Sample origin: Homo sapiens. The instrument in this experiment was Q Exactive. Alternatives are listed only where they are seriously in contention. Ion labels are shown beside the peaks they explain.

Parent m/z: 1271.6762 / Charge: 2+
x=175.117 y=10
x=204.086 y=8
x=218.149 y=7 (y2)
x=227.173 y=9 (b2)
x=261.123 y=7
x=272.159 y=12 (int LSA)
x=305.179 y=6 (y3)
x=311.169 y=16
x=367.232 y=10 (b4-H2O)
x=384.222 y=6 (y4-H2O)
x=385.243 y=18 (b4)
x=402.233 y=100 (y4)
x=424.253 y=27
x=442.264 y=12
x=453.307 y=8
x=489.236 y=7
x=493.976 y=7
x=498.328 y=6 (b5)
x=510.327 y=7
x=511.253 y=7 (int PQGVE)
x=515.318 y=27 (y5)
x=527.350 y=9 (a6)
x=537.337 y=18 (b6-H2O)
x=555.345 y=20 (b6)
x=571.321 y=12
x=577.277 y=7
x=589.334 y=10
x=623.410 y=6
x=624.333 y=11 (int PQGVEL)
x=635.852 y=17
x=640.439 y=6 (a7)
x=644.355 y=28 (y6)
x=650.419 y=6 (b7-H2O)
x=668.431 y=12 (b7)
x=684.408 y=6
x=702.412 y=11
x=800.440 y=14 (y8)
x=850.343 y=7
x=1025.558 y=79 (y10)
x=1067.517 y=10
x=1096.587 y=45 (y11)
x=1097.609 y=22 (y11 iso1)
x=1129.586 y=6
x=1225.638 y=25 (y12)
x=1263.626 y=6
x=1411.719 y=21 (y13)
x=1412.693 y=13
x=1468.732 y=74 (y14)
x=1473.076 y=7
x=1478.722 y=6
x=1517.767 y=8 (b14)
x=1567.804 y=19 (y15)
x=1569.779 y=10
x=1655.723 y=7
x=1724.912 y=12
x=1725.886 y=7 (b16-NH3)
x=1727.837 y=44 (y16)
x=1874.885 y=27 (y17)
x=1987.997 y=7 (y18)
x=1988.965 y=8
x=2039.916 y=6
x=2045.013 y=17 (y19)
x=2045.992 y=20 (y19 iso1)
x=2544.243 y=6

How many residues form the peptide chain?
24 residues in total.

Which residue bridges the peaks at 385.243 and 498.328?
Between the peaks lies a gap of 113.085, matching leucine or isoleucine (L/I), for which the residue mass is 113.084.

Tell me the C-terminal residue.
Residue: lysine (K).

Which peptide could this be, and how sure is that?
  LLSALGLFC[Carbamidomethyl]VGWEAPQGVELPSAK	0.99

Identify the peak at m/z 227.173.
Identity of m/z 227.173: b2 - the first 2 residues (LL), charge 1+.